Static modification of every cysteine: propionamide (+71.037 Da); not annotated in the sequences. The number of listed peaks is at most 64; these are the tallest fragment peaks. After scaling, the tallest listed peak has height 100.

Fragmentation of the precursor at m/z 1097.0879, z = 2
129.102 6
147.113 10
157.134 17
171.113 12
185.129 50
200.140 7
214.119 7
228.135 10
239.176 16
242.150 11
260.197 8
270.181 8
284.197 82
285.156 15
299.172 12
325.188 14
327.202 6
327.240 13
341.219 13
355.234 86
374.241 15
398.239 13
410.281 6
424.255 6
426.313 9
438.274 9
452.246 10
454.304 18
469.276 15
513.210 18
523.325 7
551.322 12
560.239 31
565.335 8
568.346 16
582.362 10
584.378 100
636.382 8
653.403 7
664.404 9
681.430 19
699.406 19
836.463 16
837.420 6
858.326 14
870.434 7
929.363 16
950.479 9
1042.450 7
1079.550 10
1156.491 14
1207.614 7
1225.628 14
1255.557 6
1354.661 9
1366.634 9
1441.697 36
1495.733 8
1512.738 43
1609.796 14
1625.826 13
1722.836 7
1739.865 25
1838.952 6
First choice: ALVAVNLASEEPYHDPLNIK (prob. 99%)
Modifications: none | Theoretical neutral mass: 2192.1477 Da | Error: +6.2 ppm | Bond coverage: 15 of 19
Annotation:
m/z 584.378: y5
m/z 355.234: b4
m/z 284.197: b3
m/z 185.129: b2
m/z 1512.738: y13
m/z 1441.697: y12
m/z 1739.865: y15
m/z 681.430: b7
m/z 699.406: y6
m/z 454.304: b5
m/z 513.210: int PYHD
m/z 157.134: a2
m/z 836.463: y7
m/z 568.346: b6
m/z 285.156: int AVN
m/z 374.241: y3
m/z 325.188: int PLN
m/z 1225.628: y10
m/z 1609.796: b15
m/z 398.239: int AVNL
m/z 341.219: int LNI
m/z 327.240: a4
m/z 1625.826: y14
m/z 171.113: int VA
m/z 551.322: b6-NH3
m/z 299.172: int NLA
m/z 1079.550: y9-NH3
m/z 228.135: int NL
m/z 147.113: y1
m/z 1354.661: y11
m/z 438.274: int PLNI
m/z 664.404: b7-NH3
m/z 270.181: int VAV
m/z 260.197: y2
m/z 1722.836: y15-NH3
m/z 214.119: int VN
m/z 1207.614: y10-H2O
m/z 200.140: int NL-CO
m/z 870.434: y15^2
m/z 327.202: int VNL
m/z 129.102: y1-H2O

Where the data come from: Protein digestion was performed with trypsin. Run on Q Exactive.